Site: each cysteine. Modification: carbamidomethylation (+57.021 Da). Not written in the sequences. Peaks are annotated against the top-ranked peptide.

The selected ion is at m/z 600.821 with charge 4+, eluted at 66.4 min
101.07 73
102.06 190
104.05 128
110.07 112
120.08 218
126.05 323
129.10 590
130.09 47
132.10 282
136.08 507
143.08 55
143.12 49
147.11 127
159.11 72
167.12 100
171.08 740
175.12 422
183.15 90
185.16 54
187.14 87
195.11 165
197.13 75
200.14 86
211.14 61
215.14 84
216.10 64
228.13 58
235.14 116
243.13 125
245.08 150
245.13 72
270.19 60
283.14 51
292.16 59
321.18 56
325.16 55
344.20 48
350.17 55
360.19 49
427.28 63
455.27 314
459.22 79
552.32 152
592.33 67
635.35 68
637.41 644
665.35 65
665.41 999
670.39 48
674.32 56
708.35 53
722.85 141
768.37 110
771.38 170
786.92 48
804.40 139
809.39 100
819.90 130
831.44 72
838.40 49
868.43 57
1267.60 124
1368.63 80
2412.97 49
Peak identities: 175.12: y(1), 768.37: y(6), 674.32: y(12)++, 722.85: y(13)++, 771.38: y(14)++, 819.90: y(15)++, 868.43: y(16)++, 455.27: b(4), 552.32: b(5), 665.41: b(6), 325.16: b(3)-NH3, 427.28: a(4), 637.41: a(6), 292.16: int PPP, 104.05: immonium M, 136.08: immonium Y
Matches:
- ARNLPLPPPPPPRGGDLMAYDR | fairly high, 90%
Formula: C107H170N32O29S | Matched intensity: 42% | Bonds covered: 9 of 21 | Protein: Heterogeneous nuclear ribonucleoprotein K (HNRNPK, P61978) | Position in protein: 304-325 | Order not shown by the fragments: A1-L4, P11-D16, L17-D21

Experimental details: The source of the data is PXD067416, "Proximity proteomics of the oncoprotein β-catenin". The material is from Homo sapiens. Sample conditions: strain: HEK293T; material: cells, streptavidin pull-down of biotinylated proteins; treatment: biotin; dose: 500 µM biotin; time: 3 h biotin labelling; medium: DMEM with 10% fetal bovine serum. Protease: trypsin. Instrument: LTQ Orbitrap Velos, HCD.